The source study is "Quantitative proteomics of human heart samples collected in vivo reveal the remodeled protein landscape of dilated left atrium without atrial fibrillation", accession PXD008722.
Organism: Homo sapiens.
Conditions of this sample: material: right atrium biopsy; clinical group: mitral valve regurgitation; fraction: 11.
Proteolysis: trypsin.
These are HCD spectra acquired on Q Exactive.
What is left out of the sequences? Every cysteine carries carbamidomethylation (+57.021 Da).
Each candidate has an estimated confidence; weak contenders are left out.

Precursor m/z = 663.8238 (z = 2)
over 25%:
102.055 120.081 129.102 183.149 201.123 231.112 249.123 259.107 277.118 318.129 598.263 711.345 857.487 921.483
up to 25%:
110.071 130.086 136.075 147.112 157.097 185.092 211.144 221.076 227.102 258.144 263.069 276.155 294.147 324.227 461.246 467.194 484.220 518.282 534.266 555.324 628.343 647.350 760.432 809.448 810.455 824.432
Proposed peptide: EFEPLLNW(+3.99)M(+15.99)K
Confidence in the match: 0.90
Close rivals: none
Molecular formula: C61H91N13O18S; Monoisotopic mass: 1325.6326 Da; Mass error: +0.4 ppm; Explained intensity: 70%; Bonds covered: 8 of 9; From protein: Endoplasmin (HSP90B1, P14625); Location: 614-623; Precursor neutral mass: 1325.633 Da; Order not shown by the fragments: E1-F2
Peak assignments: y1 147.112 | y2 294.147 | y3 484.220 | y4 598.263 | y5 711.345 | y6 824.432 | y7 921.483 | y7^2 461.246 | b2 277.118 | y1-H2O 129.102 | y1-NH3 130.086 | y3-NH3 467.194 | y4-CH4SO 534.266 | y5-CH4SO 647.350 | y6-CH4SO 760.432 | y7-CH4SO 857.487 | b2-H2O 259.107 | a1 102.055 | a2 249.123 | int. PL-CO 183.149 | int. PL 211.144 | int. EP 227.102 | int. PLL 324.227 | int. PLLNW(+3.99) 628.343 | F immonium 120.081